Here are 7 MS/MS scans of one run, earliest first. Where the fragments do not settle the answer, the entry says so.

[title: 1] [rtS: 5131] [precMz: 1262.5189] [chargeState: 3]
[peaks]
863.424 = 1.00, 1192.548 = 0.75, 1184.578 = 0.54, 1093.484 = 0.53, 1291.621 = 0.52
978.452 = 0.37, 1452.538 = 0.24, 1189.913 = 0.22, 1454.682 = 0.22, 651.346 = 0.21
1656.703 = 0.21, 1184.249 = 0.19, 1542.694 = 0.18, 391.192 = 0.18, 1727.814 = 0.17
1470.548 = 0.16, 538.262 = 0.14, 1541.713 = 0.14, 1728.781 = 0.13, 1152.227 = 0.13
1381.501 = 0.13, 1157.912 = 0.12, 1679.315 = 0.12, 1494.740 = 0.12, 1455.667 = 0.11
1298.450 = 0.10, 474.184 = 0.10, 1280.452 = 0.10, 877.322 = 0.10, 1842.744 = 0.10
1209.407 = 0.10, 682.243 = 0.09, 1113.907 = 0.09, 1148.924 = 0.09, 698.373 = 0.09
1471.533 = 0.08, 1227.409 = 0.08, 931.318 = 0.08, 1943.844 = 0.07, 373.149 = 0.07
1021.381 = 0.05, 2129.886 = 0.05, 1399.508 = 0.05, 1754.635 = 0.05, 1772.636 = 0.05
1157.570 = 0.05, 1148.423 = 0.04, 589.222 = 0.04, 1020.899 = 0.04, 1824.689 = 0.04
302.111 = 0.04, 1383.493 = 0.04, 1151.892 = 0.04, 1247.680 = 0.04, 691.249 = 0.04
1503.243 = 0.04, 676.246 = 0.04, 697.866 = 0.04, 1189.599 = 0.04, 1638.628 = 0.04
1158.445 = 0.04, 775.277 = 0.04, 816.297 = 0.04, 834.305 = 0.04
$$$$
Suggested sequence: W[+15.9949]SDEHYDYDATAWDATDADSYVVDDPDLFSER
Confidence: leaning
Observed mass: 3784.535 Da
What each peak is: 863.42 (y7); 1192.55 (y10); 1093.48 (y9); 1291.62 (y11); 978.45 (y8); 1452.54 (b12-H2O); 1454.68 (y12); 651.35 (y5); 391.19 (y3); 1470.55 (b12); 538.26 (y4); 1541.71 (y13); 1381.50 (b11-H2O); 1298.45 (b10); 1280.45 (b10-H2O); 877.32 (b14-H2O 2+); 1209.41 (b9-H2O); 1113.91 (b19-H2O 2+); 931.32 (b7-H2O); 1943.84 (y17); 373.15 (int AWD); 1399.51 (b11); 1824.69 (b15-H2O); 302.11 (int WD); 691.25 (b11-H2O 2+); 1638.63 (b13-H2O); 816.30 (b6-H2O); 834.31 (b6)

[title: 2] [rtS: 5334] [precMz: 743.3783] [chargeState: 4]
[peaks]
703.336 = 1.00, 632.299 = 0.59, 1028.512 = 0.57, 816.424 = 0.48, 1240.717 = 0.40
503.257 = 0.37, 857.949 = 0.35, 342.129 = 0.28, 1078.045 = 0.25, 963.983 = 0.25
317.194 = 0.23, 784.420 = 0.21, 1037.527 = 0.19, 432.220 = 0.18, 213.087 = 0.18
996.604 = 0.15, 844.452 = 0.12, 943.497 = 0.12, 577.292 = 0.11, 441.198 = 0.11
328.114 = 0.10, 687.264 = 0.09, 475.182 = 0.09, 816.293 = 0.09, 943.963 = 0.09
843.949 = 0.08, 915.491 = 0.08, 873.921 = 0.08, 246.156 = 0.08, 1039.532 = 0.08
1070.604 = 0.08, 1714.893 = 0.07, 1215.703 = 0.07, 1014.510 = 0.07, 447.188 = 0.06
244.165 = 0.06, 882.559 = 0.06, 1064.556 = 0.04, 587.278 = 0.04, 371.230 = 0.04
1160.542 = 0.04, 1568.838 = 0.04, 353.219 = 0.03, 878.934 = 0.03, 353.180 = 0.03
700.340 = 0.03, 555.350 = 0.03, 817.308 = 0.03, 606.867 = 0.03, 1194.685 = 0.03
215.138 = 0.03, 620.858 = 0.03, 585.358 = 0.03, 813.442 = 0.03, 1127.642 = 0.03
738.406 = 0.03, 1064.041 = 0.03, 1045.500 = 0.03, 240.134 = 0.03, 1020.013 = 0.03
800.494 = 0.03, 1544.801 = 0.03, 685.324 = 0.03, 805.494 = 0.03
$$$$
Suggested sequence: AVSLIAIHQHGIPDDFPDEVIAEADAAR
Confidence: confident
Elemental formula: C131H204N36O43; Calculated mass: 2969.4883 Da; Error: -1.4 ppm; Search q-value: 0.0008; From protein: Ribonuclease R (rnr, A1B5Z3); Observed mass: 2969.484 Da; Residues whose order the peaks leave open: A1-L4, I5-A6, I7-H8, Q9-H10, P13-D15, P17-D18, A27-R28
What each peak is: 703.34 (y7); 632.30 (y6); 1028.51 (b19 2+); 816.42 (y8); 1240.72 (b12); 503.26 (y5); 857.95 (b16 2+); 342.13 (int PDE); 1078.05 (b20 2+); 963.98 (b18 2+); 317.19 (y3); 784.42 (b15 2+); 432.22 (y4); 213.09 (int PD); 441.20 (int IPDD); 328.11 (int PDD); 687.26 (int PDDFPD); 475.18 (int PDDF); 915.49 (y9); 246.16 (y2); 1070.60 (b10); 1714.89 (b16); 371.23 (b4); 353.22 (b4-H2O); 555.35 (b6); 620.86 (b12 2+); 1127.64 (b11); 240.13 (b3-H2O); 685.32 (y7-H2O); 805.49 (b8)

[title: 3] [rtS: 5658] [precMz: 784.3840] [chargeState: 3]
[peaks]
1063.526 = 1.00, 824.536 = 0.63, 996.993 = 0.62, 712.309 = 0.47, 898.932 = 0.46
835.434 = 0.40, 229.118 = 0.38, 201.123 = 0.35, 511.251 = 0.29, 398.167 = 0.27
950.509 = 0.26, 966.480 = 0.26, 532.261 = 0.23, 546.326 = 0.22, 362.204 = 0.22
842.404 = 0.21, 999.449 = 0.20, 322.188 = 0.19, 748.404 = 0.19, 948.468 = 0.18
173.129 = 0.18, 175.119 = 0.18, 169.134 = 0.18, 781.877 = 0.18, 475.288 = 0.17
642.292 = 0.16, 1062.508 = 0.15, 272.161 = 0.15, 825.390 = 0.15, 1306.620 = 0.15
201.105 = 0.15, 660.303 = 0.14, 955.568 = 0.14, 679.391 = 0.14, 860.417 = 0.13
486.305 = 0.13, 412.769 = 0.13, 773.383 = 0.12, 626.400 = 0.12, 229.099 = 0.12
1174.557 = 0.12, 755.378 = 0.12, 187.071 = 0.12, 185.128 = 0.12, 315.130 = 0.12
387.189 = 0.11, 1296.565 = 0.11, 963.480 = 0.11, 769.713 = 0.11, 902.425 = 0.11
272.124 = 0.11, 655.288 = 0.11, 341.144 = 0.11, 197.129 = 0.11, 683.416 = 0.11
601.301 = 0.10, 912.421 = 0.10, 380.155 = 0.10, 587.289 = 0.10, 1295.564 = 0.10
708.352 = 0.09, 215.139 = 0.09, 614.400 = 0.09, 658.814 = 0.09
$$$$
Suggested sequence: EQTGLMISLADQPMSCVALGTGK picked at isotope +1
Confidence: fairly confident
From protein: Cell shape-determining protein MreB (mreB, A1B9A4); Observed mass: 2350.130 Da (M+1 peak)
What each peak is: 1063.53 (y11); 835.43 (y9); 511.25 (b5-H2O); 398.17 (b4-H2O); 966.48 (y10); 532.26 (y11 2+); 546.33 (y6); 362.20 (y4); 842.40 (b8-H2O); 748.40 (y8); 948.47 (y10-H2O); 475.29 (y5); 642.29 (b6-H2O); 272.16 (int TGL); 1306.62 (y13); 660.30 (b6); 860.42 (b8); 773.38 (b7); 1174.56 (y12-NH3); 755.38 (b7-H2O); 315.13 (int ADQ); 387.19 (int SLAD); 341.14 (b3-H2O); 587.29 (y12-H2O 2+)

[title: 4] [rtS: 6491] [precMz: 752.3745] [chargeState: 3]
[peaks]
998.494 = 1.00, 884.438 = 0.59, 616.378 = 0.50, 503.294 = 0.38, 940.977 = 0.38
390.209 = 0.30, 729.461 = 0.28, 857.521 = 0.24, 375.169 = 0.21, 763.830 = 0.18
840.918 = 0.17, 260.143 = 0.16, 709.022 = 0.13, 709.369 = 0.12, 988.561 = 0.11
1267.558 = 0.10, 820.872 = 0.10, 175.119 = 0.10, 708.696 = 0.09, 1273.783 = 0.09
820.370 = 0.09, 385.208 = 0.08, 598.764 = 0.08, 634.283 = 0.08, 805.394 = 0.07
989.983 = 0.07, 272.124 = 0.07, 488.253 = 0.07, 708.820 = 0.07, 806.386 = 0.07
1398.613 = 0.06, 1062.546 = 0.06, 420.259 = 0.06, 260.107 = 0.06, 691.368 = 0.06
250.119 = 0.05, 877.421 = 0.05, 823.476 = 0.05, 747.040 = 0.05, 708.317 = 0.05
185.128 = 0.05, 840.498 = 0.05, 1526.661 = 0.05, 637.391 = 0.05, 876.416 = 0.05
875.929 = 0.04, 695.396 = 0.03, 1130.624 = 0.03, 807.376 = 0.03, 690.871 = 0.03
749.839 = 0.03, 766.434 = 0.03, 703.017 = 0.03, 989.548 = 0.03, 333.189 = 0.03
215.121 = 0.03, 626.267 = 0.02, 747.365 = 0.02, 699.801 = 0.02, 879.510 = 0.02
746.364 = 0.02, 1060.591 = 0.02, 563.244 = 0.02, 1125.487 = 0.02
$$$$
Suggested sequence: MKDLSANDVEAAMQIILGSAR and a sodium ion in place of a proton (+21.982 Da), position not fixed by the fragments
Confidence: fairly confident
From protein: Large ribosomal subunit protein uL11 (rplK, A1B011); Observed mass: 2254.102 Da
What each peak is: 998.49 (y19 2+); 884.44 (y17 2+); 616.38 (y6); 503.29 (y5); 940.98 (y18 2+); 390.21 (y4); 729.46 (y7); 857.52 (y8); 375.17 (b3); 763.83 (b14 2+); 840.92 (y16 2+); 260.14 (b2); 988.56 (y9); 1267.56 (b12); 820.87 (b15 2+ isotope); 175.12 (y1); 708.70 (y20 3+); 820.37 (b15 2+); 598.76 (b11 2+); 634.28 (b12 2+); 805.39 (y15 2+); 989.98 (y19-NH3 2+); 488.25 (b4); 1398.61 (b13); 1062.55 (y20 2+); 420.26 (y8-H2O 2+); 260.11 (int MQ); 840.50 (y8-NH3); 1526.66 (b14); 875.93 (y17-NH3 2+); 1130.62 (y11); 690.87 (y13 2+); 333.19 (y3); 699.80 (b13 2+); 746.36 (prec-H2O 3+); 563.24 (b10 2+); 1125.49 (b10)

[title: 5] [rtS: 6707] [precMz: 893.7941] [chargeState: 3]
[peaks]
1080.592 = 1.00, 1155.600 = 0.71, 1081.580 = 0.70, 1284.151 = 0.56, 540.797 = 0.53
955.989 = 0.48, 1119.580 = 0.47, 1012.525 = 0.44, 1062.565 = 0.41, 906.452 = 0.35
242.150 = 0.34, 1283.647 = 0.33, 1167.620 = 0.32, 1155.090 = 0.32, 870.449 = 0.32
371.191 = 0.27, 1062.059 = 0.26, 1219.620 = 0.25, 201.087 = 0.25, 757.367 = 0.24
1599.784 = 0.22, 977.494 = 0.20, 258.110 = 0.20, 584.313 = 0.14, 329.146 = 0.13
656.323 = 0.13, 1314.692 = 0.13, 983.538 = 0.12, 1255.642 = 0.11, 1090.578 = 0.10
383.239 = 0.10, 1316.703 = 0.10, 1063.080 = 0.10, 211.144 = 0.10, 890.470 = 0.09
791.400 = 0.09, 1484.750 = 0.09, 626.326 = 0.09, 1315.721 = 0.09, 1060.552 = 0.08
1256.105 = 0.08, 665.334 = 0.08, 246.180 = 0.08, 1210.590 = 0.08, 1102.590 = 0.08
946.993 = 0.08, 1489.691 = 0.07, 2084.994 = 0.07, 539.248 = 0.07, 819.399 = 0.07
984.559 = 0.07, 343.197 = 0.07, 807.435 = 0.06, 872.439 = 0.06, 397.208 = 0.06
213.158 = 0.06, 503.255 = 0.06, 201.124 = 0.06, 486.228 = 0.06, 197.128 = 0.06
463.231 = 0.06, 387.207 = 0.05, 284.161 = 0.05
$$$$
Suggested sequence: no reliable match
Observed mass: 2678.360 Da

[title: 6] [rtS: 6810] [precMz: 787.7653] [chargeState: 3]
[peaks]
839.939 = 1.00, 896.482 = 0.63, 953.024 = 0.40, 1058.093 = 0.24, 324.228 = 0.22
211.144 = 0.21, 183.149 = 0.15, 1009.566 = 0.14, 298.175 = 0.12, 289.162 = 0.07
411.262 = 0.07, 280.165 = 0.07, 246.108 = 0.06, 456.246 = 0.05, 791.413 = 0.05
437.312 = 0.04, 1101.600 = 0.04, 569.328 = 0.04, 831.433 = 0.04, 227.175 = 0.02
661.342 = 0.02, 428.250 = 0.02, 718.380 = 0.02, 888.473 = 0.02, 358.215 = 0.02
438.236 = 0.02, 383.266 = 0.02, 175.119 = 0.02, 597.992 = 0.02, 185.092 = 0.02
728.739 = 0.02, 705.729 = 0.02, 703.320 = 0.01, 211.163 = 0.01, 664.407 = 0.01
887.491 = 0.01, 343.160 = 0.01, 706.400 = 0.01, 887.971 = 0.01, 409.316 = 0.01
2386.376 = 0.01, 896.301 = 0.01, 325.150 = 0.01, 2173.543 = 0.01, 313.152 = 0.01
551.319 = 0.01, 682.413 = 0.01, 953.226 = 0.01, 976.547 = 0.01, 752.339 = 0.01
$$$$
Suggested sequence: SASPLILPFLYSVLRPGMENR picked at isotope +1
Confidence: confident
Elemental formula: C108H174N28O29S; Calculated mass: 2359.2722 Da; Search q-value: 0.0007; From protein: Uncharacterized protein (Pden_0111, A1AY84); Observed mass: 2360.274 Da (M+1 peak); Residues whose order the peaks leave open: S1-A2, F9-L10, Y11-R15, P16-E19
What each peak is: 839.94 (y14 2+); 896.48 (y15 2+); 953.02 (y16 2+); 1058.09 (y18 2+); 324.23 (int PLI); 211.14 (int PL); 183.15 (int PL-CO); 1009.57 (y17 2+); 298.18 (int SPL); 289.16 (y2); 411.26 (int SPLI); 280.17 (int SPL-H2O); 246.11 (b3); 456.25 (b5); 791.41 (y13 2+); 437.31 (int PLIL); 1101.60 (y19 2+); 569.33 (b6); 831.43 (y14-NH3 2+); 227.18 (int LI); 661.34 (y11 2+); 428.25 (a5); 888.47 (y15-NH3 2+ isotope); 358.22 (int LPF); 438.24 (b5-H2O); 175.12 (y1); 185.09 (int SP); 705.73 (y18 3+); 703.32 (y6); 664.41 (b7-H2O); 343.16 (b4); 887.97 (y15-NH3 2+); 325.15 (b4-H2O); 551.32 (b6-H2O); 682.41 (b7)

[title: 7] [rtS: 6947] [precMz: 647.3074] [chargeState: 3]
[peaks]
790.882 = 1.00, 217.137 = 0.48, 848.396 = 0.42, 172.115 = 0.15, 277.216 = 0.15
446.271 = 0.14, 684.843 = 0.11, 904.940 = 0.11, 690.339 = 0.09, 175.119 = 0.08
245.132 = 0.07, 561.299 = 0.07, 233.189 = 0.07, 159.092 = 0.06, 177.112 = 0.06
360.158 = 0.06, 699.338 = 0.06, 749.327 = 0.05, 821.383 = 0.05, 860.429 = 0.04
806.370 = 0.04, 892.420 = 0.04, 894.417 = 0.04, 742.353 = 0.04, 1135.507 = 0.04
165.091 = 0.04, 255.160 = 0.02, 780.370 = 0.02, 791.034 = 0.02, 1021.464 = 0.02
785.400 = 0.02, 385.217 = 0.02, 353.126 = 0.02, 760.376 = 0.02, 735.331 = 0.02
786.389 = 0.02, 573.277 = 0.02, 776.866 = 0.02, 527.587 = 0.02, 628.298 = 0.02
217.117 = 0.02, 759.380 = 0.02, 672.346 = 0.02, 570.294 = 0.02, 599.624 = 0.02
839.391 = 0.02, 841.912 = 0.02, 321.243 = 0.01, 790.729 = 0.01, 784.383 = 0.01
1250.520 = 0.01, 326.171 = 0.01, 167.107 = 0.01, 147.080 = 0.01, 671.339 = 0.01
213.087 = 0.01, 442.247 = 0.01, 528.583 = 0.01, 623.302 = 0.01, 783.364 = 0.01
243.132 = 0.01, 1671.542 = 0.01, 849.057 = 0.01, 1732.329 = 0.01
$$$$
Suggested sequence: MIDPDLVIEAMEDSLAR and a sodium ion in place of a proton (+21.982 Da), position not fixed by the fragments
Confidence: fairly confident
From protein: Transcription termination/antitermination protein NusA (nusA, A1B585); Observed mass: 1938.900 Da
What each peak is: 790.88 (y14 2+); 217.14 (a2); 848.40 (y15 2+); 446.27 (y4); 684.84 (y12 2+); 904.94 (y16 2+); 690.34 (y6); 175.12 (y1); 245.13 (b2); 561.30 (y5); 360.16 (b3); 821.38 (y7); 892.42 (y8); 742.35 (y13 2+); 527.59 (y14 3+); 628.30 (y11 2+); 839.39 (y15-H2O 2+); 784.38 (b7); 326.17 (int IDP); 213.09 (int DP)

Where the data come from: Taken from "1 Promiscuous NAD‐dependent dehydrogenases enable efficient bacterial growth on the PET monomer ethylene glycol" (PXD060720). Organism of origin: Paracoccus denitrificans SD1. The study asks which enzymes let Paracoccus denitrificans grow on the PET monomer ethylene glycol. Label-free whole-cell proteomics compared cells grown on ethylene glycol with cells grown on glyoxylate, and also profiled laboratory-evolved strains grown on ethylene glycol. The sample: material: cells. The protease here was trypsin. Spectra were acquired by HCD fragmentation; the instrument was Orbitrap Exploris 480.